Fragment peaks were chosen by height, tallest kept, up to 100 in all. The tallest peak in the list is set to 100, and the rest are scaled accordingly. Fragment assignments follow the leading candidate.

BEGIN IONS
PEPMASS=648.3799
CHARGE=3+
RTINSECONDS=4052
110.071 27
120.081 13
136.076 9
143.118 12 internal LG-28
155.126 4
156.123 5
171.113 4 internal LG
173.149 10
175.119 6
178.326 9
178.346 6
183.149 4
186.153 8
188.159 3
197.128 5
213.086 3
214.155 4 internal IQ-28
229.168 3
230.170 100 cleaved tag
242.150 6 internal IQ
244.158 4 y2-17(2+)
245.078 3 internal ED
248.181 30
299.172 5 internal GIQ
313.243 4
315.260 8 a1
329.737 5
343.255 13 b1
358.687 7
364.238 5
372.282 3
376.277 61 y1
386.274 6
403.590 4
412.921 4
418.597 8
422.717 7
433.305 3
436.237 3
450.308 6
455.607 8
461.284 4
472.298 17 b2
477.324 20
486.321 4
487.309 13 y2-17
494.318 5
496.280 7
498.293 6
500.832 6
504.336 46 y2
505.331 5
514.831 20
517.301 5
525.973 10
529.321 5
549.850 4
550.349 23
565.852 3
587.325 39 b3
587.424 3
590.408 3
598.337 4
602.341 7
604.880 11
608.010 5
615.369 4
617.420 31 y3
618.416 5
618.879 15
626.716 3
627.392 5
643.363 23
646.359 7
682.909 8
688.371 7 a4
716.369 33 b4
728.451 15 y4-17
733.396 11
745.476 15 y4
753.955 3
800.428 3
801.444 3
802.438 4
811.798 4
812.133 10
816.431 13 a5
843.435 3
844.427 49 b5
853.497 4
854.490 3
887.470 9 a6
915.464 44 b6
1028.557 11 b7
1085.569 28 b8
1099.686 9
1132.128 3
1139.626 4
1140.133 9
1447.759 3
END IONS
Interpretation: (tmt)-IEDEQALGIQLQK(tmt) 0.99
Molecular formula: C80[13C]8H149N19[15N]2O27
Backbone bonds with an ion: 12 of 12
Source protein: Myosin-2 (MYH2, Q9UKX2)
Species: Homo sapiens
Order not shown by the fragments: none

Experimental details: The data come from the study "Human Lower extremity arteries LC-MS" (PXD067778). The sample under study is from Homo sapiens. Conditions of this sample: material: lower extremity artery. The peptides result from digestion with trypsin. Instrument used: TripleTOF 5600. Fragmentation used: HCD.